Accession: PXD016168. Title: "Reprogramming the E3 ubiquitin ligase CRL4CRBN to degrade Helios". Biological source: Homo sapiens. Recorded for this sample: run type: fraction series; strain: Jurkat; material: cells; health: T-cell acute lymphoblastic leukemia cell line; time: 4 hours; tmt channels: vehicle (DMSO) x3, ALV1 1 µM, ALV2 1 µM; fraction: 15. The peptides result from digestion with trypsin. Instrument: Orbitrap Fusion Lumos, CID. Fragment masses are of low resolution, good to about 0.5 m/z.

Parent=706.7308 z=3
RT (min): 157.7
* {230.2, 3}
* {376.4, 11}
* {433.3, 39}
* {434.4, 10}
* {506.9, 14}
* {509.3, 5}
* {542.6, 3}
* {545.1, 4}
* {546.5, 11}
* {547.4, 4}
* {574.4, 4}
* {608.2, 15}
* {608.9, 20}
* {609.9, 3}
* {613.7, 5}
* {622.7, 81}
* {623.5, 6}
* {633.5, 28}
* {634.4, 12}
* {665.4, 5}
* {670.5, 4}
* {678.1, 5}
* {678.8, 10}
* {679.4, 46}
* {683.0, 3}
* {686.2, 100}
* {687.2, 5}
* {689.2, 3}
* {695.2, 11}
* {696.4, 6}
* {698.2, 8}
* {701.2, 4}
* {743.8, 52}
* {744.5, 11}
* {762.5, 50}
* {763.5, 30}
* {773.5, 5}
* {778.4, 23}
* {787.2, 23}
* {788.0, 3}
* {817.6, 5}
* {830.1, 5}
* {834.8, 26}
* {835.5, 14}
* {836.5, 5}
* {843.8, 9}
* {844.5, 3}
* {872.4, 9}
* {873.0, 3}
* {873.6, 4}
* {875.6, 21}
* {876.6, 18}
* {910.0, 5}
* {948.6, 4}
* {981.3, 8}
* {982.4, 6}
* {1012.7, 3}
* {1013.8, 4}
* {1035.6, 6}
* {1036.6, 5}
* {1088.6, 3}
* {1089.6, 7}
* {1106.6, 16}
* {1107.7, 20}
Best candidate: [+229.1629]-AIC[+57.0215]FNLSAHIESLGK[+229.1629] 99%
PTMs: a TMT 6/10/11-plex tag on the N-terminus, carbamidomethylation on C3 and a TMT 6/10/11-plex tag on K15 | Precursor mass error: -0.2 ppm | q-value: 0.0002 | Protein: Zinc finger protein AEBP2 (AEBP2, Q6ZN18) | Protein's organism: Homo sapiens | Order taken from the database: A1-C3, F4-N5
Ions assigned: 376.4 is y1, 433.3 is y2, 546.5 is y3, 633.5 is y4, 762.5 is y5, 875.6 is y6, 1012.7 is y7, 506.9 is y7(2+), 542.6 is y8(2+), 574.4 is b3, 835.5 is b5, 948.6 is b6, 1035.6 is b7, 1106.6 is b8, 622.7 is b9(2+), 678.8 is b10(2+), 743.8 is b11(2+), 787.2 is b12(2+), 843.8 is b13(2+), 872.4 is b14(2+), 1088.6 is b8-H2O, 1089.6 is b8-NH3, 434.4 is y2 M+1, 547.4 is y3 M+1, 634.4 is y4 M+1, 763.5 is y5 M+1, 836.5 is b5 M+1